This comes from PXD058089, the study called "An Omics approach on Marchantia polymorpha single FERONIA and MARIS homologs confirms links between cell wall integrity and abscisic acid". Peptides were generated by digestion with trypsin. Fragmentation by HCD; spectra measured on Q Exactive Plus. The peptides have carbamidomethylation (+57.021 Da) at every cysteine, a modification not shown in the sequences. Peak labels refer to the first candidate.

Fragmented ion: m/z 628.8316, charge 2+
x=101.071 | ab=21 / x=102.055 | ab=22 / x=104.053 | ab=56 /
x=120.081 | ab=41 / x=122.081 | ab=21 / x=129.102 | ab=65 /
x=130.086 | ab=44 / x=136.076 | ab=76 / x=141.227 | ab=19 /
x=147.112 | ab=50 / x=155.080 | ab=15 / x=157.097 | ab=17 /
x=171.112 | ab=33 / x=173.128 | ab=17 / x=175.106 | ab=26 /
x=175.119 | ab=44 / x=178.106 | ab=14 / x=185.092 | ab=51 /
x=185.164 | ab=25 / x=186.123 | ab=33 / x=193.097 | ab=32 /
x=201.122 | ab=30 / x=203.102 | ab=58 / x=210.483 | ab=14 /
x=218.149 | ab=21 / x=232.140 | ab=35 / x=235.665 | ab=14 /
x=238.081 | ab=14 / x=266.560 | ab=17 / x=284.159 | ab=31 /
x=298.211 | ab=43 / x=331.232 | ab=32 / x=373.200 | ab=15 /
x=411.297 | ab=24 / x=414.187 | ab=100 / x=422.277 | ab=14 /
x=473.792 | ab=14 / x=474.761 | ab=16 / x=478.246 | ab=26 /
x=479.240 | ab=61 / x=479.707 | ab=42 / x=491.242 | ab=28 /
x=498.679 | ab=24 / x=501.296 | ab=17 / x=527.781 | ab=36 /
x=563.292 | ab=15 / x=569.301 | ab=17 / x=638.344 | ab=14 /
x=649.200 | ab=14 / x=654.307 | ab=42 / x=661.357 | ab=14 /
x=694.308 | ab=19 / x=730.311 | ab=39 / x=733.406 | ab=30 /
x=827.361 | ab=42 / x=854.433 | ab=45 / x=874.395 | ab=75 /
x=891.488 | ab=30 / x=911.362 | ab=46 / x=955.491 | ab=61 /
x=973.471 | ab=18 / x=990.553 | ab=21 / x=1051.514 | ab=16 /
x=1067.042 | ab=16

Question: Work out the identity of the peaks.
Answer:
- 147.112: y1 +K
- 422.277: y3 +FK
- 569.301: y4 +M[+15.9949]
- 854.433: y7 +GVE
- 955.491: y8 +T
- 478.246: y8^2
- 527.781: y9^2 +V
- 203.102: b2 +TT
- 129.102: y1-18
- 130.086: y1-17
- 891.488: y8-64
- 990.553: y9-64
- 185.092: b2-18
- 284.159: b3-18
- 175.106: a2
- 102.055: immonium E
- 104.053: immonium M
- 120.081: immonium F

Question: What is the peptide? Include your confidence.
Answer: TTVTGVEM[+15.9949]FKK (near certain, 99%)